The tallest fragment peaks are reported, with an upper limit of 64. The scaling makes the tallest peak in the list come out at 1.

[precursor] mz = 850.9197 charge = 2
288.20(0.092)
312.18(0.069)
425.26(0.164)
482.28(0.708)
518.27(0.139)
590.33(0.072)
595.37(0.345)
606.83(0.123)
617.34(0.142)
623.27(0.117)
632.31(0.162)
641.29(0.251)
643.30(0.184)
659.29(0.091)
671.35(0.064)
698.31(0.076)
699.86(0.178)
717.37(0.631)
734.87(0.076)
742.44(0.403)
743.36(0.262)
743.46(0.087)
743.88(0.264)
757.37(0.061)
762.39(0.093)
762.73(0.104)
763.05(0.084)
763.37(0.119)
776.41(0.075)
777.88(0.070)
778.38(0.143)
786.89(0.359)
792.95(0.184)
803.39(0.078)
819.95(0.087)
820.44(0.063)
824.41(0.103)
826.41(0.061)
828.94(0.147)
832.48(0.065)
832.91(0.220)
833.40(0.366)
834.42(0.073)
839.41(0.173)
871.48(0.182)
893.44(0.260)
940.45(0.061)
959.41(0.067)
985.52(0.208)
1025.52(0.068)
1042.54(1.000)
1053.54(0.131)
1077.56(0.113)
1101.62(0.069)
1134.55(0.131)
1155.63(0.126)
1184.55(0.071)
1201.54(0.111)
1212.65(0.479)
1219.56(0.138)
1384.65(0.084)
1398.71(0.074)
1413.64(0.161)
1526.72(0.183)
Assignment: GASSGEGLGNQ[Deamidated]FLGHIR
Conf.: near certain
Mods: deamidation on Q11; Theoretical neutral mass: 1699.8278 Da; Mass error: -1.7 ppm; Bond coverage: 14 of 16; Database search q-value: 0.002; Precursor neutral mass: 1699.825 Da; Residues the ladder does not order: G1-A2
Peak annotations:
288.20(0.092) (y2)
312.18(0.069) (unassigned)
425.26(0.164) (y3)
482.28(0.708) (y4)
518.27(0.139) (unassigned)
590.33(0.072) (unassigned)
595.37(0.345) (y5)
606.83(0.123) (y11++)
617.34(0.142) (unassigned)
623.27(0.117) (unassigned)
632.31(0.162) (unassigned)
641.29(0.251) (b8-H2O)
643.30(0.184) (unassigned)
659.29(0.091) (unassigned)
671.35(0.064) (y12++)
698.31(0.076) (b9-H2O)
699.86(0.178) (y13++)
717.37(0.631) (unassigned)
734.87(0.076) (unassigned)
742.44(0.403) (y6)
743.36(0.262) (unassigned)
743.46(0.087) (unassigned)
743.88(0.264) (unassigned)
757.37(0.061) (unassigned)
762.39(0.093) (unassigned)
762.73(0.104) (unassigned)
763.05(0.084) (unassigned)
763.37(0.119) (unassigned)
776.41(0.075) (unassigned)
777.88(0.070) (unassigned)
778.38(0.143) (y15-NH3++)
786.89(0.359) (y15++)
792.95(0.184) (unassigned)
803.39(0.078) (unassigned)
819.95(0.087) (unassigned)
820.44(0.063) (unassigned)
824.41(0.103) (unassigned)
826.41(0.061) (unassigned)
828.94(0.147) (unassigned)
832.48(0.065) (unassigned)
832.91(0.220) (unassigned)
833.40(0.366) (unassigned)
834.42(0.073) (unassigned)
839.41(0.173) (unassigned)
871.48(0.182) (y7)
893.44(0.260) (unassigned)
940.45(0.061) (unassigned)
959.41(0.067) (b11)
985.52(0.208) (y8)
1025.52(0.068) (y9-NH3)
1042.54(1.000) (y9)
1053.54(0.131) (unassigned)
1077.56(0.113) (unassigned)
1101.62(0.069) (unassigned)
1134.55(0.131) (unassigned)
1155.63(0.126) (y10)
1184.55(0.071) (unassigned)
1201.54(0.111) (b13-H2O)
1212.65(0.479) (y11)
1219.56(0.138) (b13)
1384.65(0.084) (unassigned)
1398.71(0.074) (y13)
1413.64(0.161) (b15)
1526.72(0.183) (b16)

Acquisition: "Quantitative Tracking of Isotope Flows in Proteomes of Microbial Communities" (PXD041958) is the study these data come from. Experimental condition: organism: acid mine drainage microbial community; material: biofilm; time: time point 0; setting: laboratory bioreactor, 40 °C, aerobic. Digestion of the proteins employed trypsin. Instrument: LTQ Orbitrap Velos; fragmentation: CID.